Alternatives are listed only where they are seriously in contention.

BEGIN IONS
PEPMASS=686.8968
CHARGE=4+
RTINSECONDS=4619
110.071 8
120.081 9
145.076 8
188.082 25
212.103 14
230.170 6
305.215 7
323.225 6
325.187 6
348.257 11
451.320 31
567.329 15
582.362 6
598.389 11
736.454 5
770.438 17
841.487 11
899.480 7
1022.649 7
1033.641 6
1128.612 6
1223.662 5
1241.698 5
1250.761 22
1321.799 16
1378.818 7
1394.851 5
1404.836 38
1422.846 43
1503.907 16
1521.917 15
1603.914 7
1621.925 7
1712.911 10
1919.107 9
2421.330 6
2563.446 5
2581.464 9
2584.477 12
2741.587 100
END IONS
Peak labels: {"y1": 451.320, "y2": 598.389, "y4": 770.438, "y5": 899.480, "y8": 1223.662, "b4": 1022.649, "b6": 1250.761, "b7": 1321.799, "b8": 1422.846, "b9": 1521.917, "b8-H2O": 1404.836, "b9-H2O": 1503.907, "a8": 1394.851, "int PN": 212.103, "int PNL": 325.187, "imm F": 120.081, "intact tag": 305.215}
Plausible peptides:
1. [+304.2071]-VK[+304.2071]GELDATVPNLEGDFK[+304.2071], secure
Mods: a TMTpro tag on the N-terminus, a TMTpro tag on K2 and a TMTpro tag on K17 | Share of listed intensity explained: 48% | Bonds covered: 9 of 16 | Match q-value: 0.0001 | Order not shown by the fragments: V1-E4, L5-D6, P10-L12, G14-D15

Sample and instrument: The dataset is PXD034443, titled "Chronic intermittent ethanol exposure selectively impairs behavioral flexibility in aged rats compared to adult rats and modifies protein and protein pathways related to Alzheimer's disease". This one is from Rattus norvegicus. Recorded for this sample: material: hippocampus; time: aged (70 weeks old at start); tmt mix: ethanol gavage and water gavage rats; fraction: 3. Peptides were produced with trypsin as the protease. Instrument used: Q Exactive HF.